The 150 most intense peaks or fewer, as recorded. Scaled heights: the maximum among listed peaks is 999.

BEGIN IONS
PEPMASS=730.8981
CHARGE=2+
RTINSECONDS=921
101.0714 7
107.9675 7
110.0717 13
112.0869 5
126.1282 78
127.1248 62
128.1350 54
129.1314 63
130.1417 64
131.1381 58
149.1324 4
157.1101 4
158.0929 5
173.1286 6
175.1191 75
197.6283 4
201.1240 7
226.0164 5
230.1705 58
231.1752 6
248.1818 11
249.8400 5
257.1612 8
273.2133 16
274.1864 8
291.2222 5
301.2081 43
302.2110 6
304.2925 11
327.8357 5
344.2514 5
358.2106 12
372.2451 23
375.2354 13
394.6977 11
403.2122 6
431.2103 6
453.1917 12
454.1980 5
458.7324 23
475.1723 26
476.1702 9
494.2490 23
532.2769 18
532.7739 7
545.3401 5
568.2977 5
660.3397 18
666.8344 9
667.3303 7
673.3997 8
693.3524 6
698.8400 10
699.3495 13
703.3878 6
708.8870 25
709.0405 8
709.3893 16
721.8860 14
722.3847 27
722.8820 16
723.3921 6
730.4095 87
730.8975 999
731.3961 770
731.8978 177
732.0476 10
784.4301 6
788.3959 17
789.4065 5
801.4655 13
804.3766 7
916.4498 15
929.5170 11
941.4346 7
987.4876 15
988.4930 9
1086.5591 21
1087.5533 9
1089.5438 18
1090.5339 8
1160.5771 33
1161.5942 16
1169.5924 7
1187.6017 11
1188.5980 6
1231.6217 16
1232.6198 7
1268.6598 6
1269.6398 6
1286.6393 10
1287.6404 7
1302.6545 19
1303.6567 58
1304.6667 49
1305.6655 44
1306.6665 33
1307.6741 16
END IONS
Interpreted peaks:
* 175.1191 = y1
* 274.1864 = y2
* 375.2354 = y3
* 545.3401 = y5
* 673.3997 = y6
* 801.4655 = y7
* 929.5170 = y8
* 1089.5438 = y9
* 1160.5771 = y10
* 301.2081 = b1
* 372.2451 = b2
* 532.2769 = b3
* 660.3397 = b4
* 788.3959 = b5
* 916.4498 = b6
* 987.4876 = b7
* 1086.5591 = b8
* 1187.6017 = b9
* 157.1101 = y1-18
* 158.0929 = y1-17
* 257.1612 = y2-17
* 358.2106 = y3-17
* 784.4301 = y7-17
* 1169.5924 = b9-18
* 1268.6598 = b10-18
* 1269.6398 = b10-17
* 273.2133 = a1
* 344.2514 = a2
* 721.8860 = prec-18(2+)
* 722.3847 = prec-17(2+)
* 730.8975 = prec(2+)
* 173.1286 = internal-VT-28
* 201.1240 = internal-VT
* 101.0714 = immonium Q
* 112.0869 = immonium R-17
* 230.1705 = cleaved tag
* 126.1282 = reporter
* 127.1248 = reporter
* 128.1350 = reporter
* 129.1314 = reporter
* 130.1417 = reporter
* 131.1381 = reporter
* 231.1752 = cleaved tag+i
* 302.2110 = b1+i
* 722.8820 = prec-17(2+)+i
* 731.3961 = prec(2+)+i
* 731.8978 = prec(2+)+2i
* 789.4065 = b5+i
* 988.4930 = b7+i
* 1087.5533 = b8+i
* 1188.5980 = b9+i
Plausible peptides:
#1 (tmt)-AAC(cam)QQQAVTVR: 99%
Modifications: a TMT 6/10/11-plex tag on the N-terminus and carbamidomethylation on C3; Chemical formula: C57[13C]4H106N19[15N]O19S; Theoretical neutral mass: 1459.7768 Da; Matched intensity: 81%; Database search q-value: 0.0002; Protein: PAXX, non-homologous end joining factor (Paxx, A0A0G2QC22); Protein positions: 100-110; Precursor neutral mass: 1459.782 Da; Order taken from the database: none

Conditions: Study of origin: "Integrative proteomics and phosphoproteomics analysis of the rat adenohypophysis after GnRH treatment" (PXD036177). organism=Rattus norvegicus. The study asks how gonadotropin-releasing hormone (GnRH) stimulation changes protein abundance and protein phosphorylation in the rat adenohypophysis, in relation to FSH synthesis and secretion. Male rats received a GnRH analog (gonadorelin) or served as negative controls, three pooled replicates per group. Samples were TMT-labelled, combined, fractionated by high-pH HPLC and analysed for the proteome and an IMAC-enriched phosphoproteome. Recorded for this sample: material: adenohypophysis; multiplexed conditions: negative control and GnRH (gonadorelin) treated. enzyme=trypsin. Measured on Q Exactive HF (HCD).